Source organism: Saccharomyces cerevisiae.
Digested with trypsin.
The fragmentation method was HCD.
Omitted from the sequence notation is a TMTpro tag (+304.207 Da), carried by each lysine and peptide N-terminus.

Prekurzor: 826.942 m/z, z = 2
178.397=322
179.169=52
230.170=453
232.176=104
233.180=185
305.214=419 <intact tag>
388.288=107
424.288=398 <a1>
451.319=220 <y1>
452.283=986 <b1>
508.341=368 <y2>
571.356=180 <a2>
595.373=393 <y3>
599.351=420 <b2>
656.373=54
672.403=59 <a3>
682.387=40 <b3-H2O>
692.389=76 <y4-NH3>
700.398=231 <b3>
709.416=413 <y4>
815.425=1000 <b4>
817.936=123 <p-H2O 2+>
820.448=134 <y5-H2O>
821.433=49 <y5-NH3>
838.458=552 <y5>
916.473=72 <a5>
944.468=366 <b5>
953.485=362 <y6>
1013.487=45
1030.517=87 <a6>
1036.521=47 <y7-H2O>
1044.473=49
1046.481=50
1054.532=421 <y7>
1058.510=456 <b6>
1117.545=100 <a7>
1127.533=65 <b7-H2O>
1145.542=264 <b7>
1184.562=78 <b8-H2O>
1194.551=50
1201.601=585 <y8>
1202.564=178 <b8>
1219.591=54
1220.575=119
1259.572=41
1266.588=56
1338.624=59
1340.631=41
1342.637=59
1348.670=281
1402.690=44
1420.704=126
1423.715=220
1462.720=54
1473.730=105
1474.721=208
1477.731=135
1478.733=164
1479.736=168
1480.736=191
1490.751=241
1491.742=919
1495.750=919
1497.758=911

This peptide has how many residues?
Peptide length = 9 residues.

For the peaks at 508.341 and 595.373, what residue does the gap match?
The residue matching the gap of 87.032 is serine (S), residue mass 87.032.

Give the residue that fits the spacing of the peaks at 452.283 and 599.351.
The gap comes to 147.068. The residue that fits is phenylalanine (F), residue mass 147.068.

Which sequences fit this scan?
FFTDENSGK (0.99)

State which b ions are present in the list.
b1, b2, b3, b4, b5, b6, b7 and b8.

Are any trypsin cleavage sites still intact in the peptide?
Missed sites: 0.